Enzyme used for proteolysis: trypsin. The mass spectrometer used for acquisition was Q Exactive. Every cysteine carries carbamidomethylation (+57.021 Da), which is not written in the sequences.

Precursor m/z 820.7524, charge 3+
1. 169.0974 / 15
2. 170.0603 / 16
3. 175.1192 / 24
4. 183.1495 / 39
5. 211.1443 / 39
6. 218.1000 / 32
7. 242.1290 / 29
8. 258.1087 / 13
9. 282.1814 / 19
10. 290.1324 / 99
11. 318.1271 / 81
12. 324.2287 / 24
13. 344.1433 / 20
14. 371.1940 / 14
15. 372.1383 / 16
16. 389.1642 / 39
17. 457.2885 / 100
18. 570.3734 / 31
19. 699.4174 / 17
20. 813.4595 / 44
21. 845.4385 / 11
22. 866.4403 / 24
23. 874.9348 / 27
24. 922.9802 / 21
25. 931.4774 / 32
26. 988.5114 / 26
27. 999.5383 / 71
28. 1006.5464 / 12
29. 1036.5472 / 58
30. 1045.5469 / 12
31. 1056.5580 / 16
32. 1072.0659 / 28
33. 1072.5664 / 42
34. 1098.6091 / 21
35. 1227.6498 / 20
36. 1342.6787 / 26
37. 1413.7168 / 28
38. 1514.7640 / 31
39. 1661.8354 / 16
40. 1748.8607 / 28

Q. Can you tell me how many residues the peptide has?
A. Residue count: 21.

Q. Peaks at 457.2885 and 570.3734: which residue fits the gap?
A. A gap of 113.0849 fits leucine or isoleucine (L/I), residue mass 113.0841.

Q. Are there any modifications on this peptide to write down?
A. No, there is none to report.

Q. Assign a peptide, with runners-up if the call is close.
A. {"WMAPILSFTADEVWNELPGKR": 0.99}

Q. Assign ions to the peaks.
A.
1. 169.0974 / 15 int(AP)
2. 170.0603 / 16 ?
3. 175.1192 / 24 y1
4. 183.1495 / 39 int(PI-CO)
5. 211.1443 / 39 int(PI)
6. 218.1000 / 32 ?
7. 242.1290 / 29 ?
8. 258.1087 / 13 ?
9. 282.1814 / 19 int(API)
10. 290.1324 / 99 a2
11. 318.1271 / 81 b2
12. 324.2287 / 24 int(PIL)
13. 344.1433 / 20 int(DEV)
14. 371.1940 / 14 ?
15. 372.1383 / 16 ?
16. 389.1642 / 39 b3
17. 457.2885 / 100 y4
18. 570.3734 / 31 y5
19. 699.4174 / 17 y6
20. 813.4595 / 44 y7
21. 845.4385 / 11 ?
22. 866.4403 / 24 ?
23. 874.9348 / 27 y15++
24. 922.9802 / 21 ?
25. 931.4774 / 32 y16++
26. 988.5114 / 26 ?
27. 999.5383 / 71 y8
28. 1006.5464 / 12 ?
29. 1036.5472 / 58 y18++
30. 1045.5469 / 12 ?
31. 1056.5580 / 16 ?
32. 1072.0659 / 28 y19++
33. 1072.5664 / 42 y19++ isotope
34. 1098.6091 / 21 y9
35. 1227.6498 / 20 y10
36. 1342.6787 / 26 y11
37. 1413.7168 / 28 y12
38. 1514.7640 / 31 y13
39. 1661.8354 / 16 y14
40. 1748.8607 / 28 y15